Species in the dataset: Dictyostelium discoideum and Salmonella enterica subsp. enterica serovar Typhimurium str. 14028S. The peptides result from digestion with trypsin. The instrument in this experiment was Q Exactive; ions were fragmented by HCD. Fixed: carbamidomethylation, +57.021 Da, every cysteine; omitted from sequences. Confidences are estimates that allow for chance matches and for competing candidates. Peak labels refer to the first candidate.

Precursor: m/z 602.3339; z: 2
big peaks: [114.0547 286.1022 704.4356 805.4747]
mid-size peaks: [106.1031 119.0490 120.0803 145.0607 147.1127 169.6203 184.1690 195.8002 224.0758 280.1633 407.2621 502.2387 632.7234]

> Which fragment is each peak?
y1 +K at 147.1127 | y3 +FL at 407.2621 | y6 +PSL at 704.4356 | y7 +T at 805.4747 | b1 +(+42.01)-A at 114.0547 | b3 +GD at 286.1022 | imm(F) at 120.0803

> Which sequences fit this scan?
  (+42.01)-AGDLTPSLFLK (0.99)